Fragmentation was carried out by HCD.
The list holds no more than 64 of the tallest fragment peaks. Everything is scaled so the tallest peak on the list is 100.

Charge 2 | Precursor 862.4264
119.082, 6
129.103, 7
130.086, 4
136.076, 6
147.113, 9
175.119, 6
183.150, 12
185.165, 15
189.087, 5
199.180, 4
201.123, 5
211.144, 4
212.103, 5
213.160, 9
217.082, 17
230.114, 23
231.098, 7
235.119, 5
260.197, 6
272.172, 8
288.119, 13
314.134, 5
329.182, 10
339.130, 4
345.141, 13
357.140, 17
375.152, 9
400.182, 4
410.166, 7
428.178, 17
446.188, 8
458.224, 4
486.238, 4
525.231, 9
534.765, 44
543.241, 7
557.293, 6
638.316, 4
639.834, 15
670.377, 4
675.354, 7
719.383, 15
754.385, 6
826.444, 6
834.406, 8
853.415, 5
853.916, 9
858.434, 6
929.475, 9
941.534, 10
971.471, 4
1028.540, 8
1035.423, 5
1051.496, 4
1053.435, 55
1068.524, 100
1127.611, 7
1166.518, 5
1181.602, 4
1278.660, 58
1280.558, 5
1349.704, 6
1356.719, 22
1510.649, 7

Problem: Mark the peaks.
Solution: 136.08 imm(Y), 175.12 y1, 183.15 int. PI-CO, 189.09 a2, 211.14 int. PI, 212.10 int. ASA-H2O, 217.08 b2, 230.11 int. ASA, 235.12 int. PH, 272.17 y2, 288.12 b3, 357.14 b4-H2O, 375.15 b4, 400.18 int. DGNL, 428.18 b5-H2O, 446.19 b5, 486.24 y8^2, 525.23 b6-H2O, 534.77 y9^2, 543.24 b6, 638.32 b7-H2O, 639.83 y11^2, 675.35 y12^2, 719.38 y6, 754.39 y14^2, 834.41 y7, 853.42 precursor-H2O^2, 853.92 precursor-NH3^2, 971.47 y8, 1051.50 y9-NH3, 1068.52 y9, 1181.60 y10, 1278.66 y11, 1349.70 y12

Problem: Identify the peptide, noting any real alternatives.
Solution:
1) SEASAPIPHDGNLYPR: confident